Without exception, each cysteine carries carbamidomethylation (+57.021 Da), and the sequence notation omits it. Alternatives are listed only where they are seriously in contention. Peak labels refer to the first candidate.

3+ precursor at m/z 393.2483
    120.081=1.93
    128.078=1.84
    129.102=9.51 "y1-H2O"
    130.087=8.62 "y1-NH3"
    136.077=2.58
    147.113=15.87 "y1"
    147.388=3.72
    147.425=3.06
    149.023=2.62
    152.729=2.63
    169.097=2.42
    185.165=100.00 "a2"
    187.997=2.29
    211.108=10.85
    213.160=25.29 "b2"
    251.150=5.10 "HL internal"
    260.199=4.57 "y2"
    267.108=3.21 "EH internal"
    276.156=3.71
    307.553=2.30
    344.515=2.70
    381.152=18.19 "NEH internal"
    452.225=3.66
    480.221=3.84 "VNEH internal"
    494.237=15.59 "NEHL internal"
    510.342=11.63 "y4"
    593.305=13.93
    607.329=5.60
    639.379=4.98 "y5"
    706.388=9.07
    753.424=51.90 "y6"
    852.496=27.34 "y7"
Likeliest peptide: LVLVNEHLLK
Confidence: very high, 99%
Mods: none; Elemental formula: C55H96N14O14; Calculated monoisotopic mass: 1176.7230 Da; Error: +0.0 ppm; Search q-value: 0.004; Neutral mass: 1176.723 Da

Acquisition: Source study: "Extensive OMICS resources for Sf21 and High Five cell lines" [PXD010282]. Organisms in this study: Spodoptera frugiperda and Trichoplusia ni. Conditions of this sample: strain: High Five; material: cells; extract: tryptic peptides, high pH reversed-phase prefractionated; method: MaxQuant Andromeda peak list, HCD FTMS. Protein cleavage by trypsin. Where isotope peaks gave a fragment's charge, it was converted to its singly charged m/z.